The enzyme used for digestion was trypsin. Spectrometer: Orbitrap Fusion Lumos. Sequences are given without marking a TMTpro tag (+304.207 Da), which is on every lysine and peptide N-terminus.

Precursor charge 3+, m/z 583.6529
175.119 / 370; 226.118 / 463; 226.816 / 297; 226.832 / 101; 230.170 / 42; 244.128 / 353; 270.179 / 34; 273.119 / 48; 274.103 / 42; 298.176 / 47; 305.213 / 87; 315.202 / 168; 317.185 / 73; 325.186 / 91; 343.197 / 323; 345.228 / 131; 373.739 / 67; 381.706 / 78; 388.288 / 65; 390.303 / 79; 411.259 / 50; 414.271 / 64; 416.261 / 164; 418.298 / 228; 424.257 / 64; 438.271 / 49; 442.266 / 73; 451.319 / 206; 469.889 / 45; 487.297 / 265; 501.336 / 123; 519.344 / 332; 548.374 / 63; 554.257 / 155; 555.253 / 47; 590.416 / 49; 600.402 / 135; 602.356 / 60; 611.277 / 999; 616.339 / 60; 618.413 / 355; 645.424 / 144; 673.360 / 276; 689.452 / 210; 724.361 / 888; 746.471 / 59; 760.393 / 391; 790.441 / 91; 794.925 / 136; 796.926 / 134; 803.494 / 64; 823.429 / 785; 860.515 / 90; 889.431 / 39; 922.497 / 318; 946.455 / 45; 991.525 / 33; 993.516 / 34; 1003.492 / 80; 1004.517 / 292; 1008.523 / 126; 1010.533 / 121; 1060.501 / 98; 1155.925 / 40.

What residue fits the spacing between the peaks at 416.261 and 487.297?
Here the gap is 71.036, a match for alanine (A) with its residue mass of 71.037.

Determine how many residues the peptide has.
The peptide is 16 residues long.

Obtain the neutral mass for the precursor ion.
(m/z − 1.00728) × 3 = 1747.937 Da.

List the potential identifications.
ITVAGGGESGQ(+0.98)AGAIR (firm, 99%)

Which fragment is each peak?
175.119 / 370 y1; 226.118 / 463 n/a; 226.816 / 297 n/a; 226.832 / 101 n/a; 230.170 / 42 n/a; 244.128 / 353 n/a; 270.179 / 34 n/a; 273.119 / 48 n/a; 274.103 / 42 GES internal; 298.176 / 47 n/a; 305.213 / 87 cleaved tag; 315.202 / 168 n/a; 317.185 / 73 n/a; 325.186 / 91 n/a; 343.197 / 323 n/a; 345.228 / 131 n/a; 373.739 / 67 n/a; 381.706 / 78 n/a; 388.288 / 65 n/a; 390.303 / 79 a1; 411.259 / 50 n/a; 414.271 / 64 n/a; 416.261 / 164 y4; 418.298 / 228 b1; 424.257 / 64 n/a; 438.271 / 49 n/a; 442.266 / 73 n/a; 451.319 / 206 n/a; 469.889 / 45 n/a; 487.297 / 265 y5; 501.336 / 123 b2-H2O; 519.344 / 332 b2; 548.374 / 63 n/a; 554.257 / 155 n/a; 555.253 / 47 n/a; 590.416 / 49 a3; 600.402 / 135 b3-H2O; 602.356 / 60 n/a; 611.277 / 999 n/a; 616.339 / 60 y6; 618.413 / 355 b3; 645.424 / 144 n/a; 673.360 / 276 y7; 689.452 / 210 b4; 724.361 / 888 n/a; 746.471 / 59 b5; 760.393 / 391 y8; 790.441 / 91 n/a; 794.925 / 136 n/a; 796.926 / 134 n/a; 803.494 / 64 b6; 823.429 / 785 n/a; 860.515 / 90 b7; 889.431 / 39 y9; 922.497 / 318 n/a; 946.455 / 45 y10; 991.525 / 33 n/a; 993.516 / 34 n/a; 1003.492 / 80 n/a; 1004.517 / 292 n/a; 1008.523 / 126 n/a; 1010.533 / 121 n/a; 1060.501 / 98 y12; 1155.925 / 40 n/a.

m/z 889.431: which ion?
m/z 889.431, ion y9, the last 9 residues (ESGQAGAIR), charge 1+.